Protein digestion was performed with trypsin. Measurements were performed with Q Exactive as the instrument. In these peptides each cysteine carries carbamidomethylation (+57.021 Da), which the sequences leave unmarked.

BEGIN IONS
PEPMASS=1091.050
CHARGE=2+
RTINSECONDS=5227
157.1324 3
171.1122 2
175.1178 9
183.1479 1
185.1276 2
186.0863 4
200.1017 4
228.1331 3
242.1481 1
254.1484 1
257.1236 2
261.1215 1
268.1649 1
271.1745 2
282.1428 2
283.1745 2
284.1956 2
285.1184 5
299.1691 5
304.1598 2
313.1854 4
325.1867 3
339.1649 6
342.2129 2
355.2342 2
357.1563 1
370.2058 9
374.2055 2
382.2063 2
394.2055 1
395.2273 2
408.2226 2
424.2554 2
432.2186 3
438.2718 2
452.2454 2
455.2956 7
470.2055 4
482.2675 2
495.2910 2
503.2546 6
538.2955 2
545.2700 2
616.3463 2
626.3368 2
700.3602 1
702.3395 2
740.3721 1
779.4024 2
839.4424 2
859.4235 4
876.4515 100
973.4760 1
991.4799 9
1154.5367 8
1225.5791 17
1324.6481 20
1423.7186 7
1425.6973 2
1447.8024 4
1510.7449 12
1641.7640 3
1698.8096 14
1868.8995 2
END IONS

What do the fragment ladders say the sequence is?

The precursor ion (m/z 1091.050, charge 2+) has a neutral mass of 2180.085 Da.

y ions read from the C-terminal end; the starting point is water plus a proton (19.018):
y1 175.1178: +156.1000 = R
y2 304.1598: +129.0420 = E
y3 432.2186: +128.0588 = Q
y4 503.2546: +71.0360 = A
y6 779.4024: +276.1478 = perhaps L/I + Y (order unknown)
y7 876.4515: +97.0491 = P
y8 991.4799: +115.0284 = D
y9 1154.5367: +163.0568 = Y
y10 1225.5791: +71.0424 = A
y11 1324.6481: +99.0690 = V
y12 1423.7186: +99.0705 = V
y13 1510.7449: +87.0263 = S
y15 1698.8096: +188.0647 = perhaps G + M, or S + T (order unknown)
y17 1868.8995: +170.0899 = perhaps A + V, or G + L/I (order unknown)
What remains between the final y ion and the whole peptide (MH+)? 312.19 = possibly R + R

We read the b series from the N-terminus, starting from a proton (1.007):
b2 185.1276: +184.1203 = perhaps A + L/I (order unknown)
b3 313.1854: +128.0578 = Q
b4 370.2058: +57.0204 = G

Between the cleavages of b 370.2058 and y 1698.8096, by the precursor mass: 113.08 = L/I

That gives [184.1203 Da]QGL[188.0647 Da]SVVAYDP[276.1478 Da]AQER; these steps do not settle the rest. Leu and Ile weigh the same, so both are written L.

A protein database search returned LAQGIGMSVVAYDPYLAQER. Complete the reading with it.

LA accounts for the 184.1203 gap (calc. 184.121).
GM accounts for the 188.0647 gap (calc. 188.062).
YL accounts for the 276.1478 gap (calc. 276.147).
Total: 2180.094 Da calculated, 2180.085 Da from the precursor.

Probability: 99%
Ion assignments:
- 157.1324: a2
- 171.1122: internal-GI
- 175.1178: y1
- 185.1276: b2
- 186.0863: internal-QG
- 200.1017: internal-AQ
- 228.1331: internal-GIG
- 257.1236: internal-AQG
- 261.1215: internal-PY
- 299.1691: internal-QGI
- 304.1598: y2
- 313.1854: b3
- 342.2129: a4
- 370.2058: b4
- 374.2055: internal-PYL
- 432.2186: y3
- 503.2546: y4
- 702.3395: internal-PYLAQE
- 740.3721: b8-H2O
- 779.4024: y6
- 839.4424: b9-H2O
- 859.4235: y7-NH3
- 876.4515: y7
- 973.4760: y8-H2O
- 991.4799: y8
- 1154.5367: y9
- 1225.5791: y10
- 1324.6481: y11
- 1423.7186: y12
- 1510.7449: y13
- 1698.8096: y15
- 1868.8995: y17